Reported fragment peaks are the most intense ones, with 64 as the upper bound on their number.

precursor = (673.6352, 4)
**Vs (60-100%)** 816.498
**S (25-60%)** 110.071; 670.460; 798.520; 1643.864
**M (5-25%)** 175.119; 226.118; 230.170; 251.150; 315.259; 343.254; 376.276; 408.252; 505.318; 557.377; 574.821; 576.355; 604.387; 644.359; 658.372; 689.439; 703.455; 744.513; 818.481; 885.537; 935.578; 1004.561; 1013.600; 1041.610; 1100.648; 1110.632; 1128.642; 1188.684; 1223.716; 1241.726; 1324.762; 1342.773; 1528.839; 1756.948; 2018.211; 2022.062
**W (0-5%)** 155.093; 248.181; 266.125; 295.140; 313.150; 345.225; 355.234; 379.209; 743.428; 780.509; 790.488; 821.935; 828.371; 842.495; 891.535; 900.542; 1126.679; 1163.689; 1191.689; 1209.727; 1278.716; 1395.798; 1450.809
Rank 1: (+229.16)-K(+229.16)NDPQSITADDLHQLLVVAR, probability 99%
PTMs: a TMT 6/10/11-plex tag on the N-terminus and a TMT 6/10/11-plex tag on K1 | Error: -0.2 ppm | Share of listed intensity explained: 68% | Bonds covered: 14 of 19 | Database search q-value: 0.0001 | Protein match: Mini-chromosome maintenance complex-binding protein (MCMBP, Q9BTE3) | Protein positions: 582-601 | Neutral mass: 2690.512 Da
What each peak is:
| m/z | ion |
|---|---|
| 175.119 | y_1 +R |
| 345.225 | y_3 +VA |
| 557.377 | y_5 +LV |
| 670.460 | y_6 +L |
| 798.520 | y_7 +Q |
| 935.578 | y_8 +H |
| 1163.689 | y_10 +DL |
| 1278.716 | y_11 +D |
| 1450.809 | y_13 +TA |
| 816.498 | b_3 +(+229.16)-K(+229.16)ND |
| 1041.610 | b_5 +PQ |
| 1128.642 | b_6 +S |
| 1241.726 | b_7 +I |
| 1342.773 | b_8 +T |
| 1528.839 | b_10 +AD |
| 1643.864 | b_11 +D |
| 1756.948 | b_12 +L |
| 2022.062 | b_14 +HQ |
| 1110.632 | b_6-H2O |
| 1223.716 | b_7-H2O |
| 1324.762 | b_8-H2O |
| 1395.798 | b_9-H2O |
| 1100.648 | a_6 |
| 226.118 | int PQ |
| 251.150 | int LH |
| 266.125 | int HQ |
| 295.140 | int PQS-H2O |
| 313.150 | int PQS |
| 355.234 | int QLL |
| 379.209 | int LHQ |
| 110.071 | immonium H |
| 230.170 | cleaved tag |

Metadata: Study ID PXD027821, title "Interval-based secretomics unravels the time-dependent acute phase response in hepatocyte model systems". Taxonomy: Homo sapiens. Peptides were generated by digestion with trypsin. Data were collected on Q Exactive.